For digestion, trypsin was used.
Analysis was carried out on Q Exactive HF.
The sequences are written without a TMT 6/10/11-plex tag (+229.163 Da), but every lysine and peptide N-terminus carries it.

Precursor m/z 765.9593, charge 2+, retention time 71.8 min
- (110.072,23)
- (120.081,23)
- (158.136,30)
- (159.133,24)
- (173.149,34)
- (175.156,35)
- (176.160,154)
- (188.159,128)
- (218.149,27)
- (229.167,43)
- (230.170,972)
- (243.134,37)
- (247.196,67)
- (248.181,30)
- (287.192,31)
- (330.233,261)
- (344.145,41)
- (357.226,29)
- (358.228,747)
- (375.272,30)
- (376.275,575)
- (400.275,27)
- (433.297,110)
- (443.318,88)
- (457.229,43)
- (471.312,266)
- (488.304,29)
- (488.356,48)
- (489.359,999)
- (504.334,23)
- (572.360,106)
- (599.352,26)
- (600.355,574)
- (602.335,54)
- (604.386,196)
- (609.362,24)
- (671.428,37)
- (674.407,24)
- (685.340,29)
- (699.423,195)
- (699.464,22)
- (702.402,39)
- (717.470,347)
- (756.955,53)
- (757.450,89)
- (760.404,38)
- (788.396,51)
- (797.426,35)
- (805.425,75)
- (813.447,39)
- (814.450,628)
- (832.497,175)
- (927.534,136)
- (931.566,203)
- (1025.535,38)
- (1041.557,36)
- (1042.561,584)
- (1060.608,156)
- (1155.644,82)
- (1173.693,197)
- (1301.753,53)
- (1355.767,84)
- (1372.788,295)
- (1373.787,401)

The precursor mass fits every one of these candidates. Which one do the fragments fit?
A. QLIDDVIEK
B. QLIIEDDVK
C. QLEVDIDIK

Choice C (QLEVDIDIK).

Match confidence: 99%
Ion assignments: 376.275 [y1], 489.359 [y2], 604.386 [y3], 717.470 [y4], 832.497 [y5], 931.566 [y6], 1060.608 [y7], 1173.693 [y8], 358.228 [b1], 471.312 [b2], 600.355 [b3], 699.423 [b4], 814.450 [b5], 927.534 [b6], 1042.561 [b7], 1155.644 [b8], 699.464 [y4-H2O], 797.426 [b5-NH3], 1025.535 [b7-NH3], 330.233 [a1], 443.318 [a2], 572.360 [a3], 671.428 [a4], 756.955 [parent-H2O^2], 757.450 [parent-NH3^2], 243.134 [internal LE], 344.145 [internal EVD], 457.229 [internal LEVD], 230.170 [tag ion]